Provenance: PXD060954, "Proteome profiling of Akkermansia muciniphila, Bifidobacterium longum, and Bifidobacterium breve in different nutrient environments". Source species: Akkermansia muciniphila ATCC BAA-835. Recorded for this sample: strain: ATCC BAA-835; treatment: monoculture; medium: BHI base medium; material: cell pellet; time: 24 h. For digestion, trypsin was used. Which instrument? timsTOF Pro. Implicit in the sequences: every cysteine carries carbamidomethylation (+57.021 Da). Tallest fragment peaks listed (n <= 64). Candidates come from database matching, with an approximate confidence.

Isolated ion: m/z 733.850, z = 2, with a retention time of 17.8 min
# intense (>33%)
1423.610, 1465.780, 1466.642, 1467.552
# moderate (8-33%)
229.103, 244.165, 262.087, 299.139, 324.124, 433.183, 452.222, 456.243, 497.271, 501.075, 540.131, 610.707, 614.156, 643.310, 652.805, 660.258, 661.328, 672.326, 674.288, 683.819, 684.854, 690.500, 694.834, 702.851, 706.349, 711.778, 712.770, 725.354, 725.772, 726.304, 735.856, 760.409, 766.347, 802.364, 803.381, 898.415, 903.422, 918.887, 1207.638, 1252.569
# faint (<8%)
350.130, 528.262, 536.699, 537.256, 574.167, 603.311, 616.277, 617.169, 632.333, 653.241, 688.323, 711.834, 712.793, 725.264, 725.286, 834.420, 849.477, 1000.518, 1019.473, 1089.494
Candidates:
* TIYWTNMTPDPK | 0.90
Mods: none; Monoisotopic mass: 1465.6912 Da; Intensity explained: 15%; Bond coverage: 7 of 11; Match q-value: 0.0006; Taxon: Akkermansia muciniphila
Matched peaks: 244.17 [y2]; 452.22 [y8^2]; 456.24 [y4]; 688.32 [y6]; 725.35 [parent-17^2]; 802.36 [y7]; 903.42 [y8]; 1089.49 [y9]; 1252.57 [y10]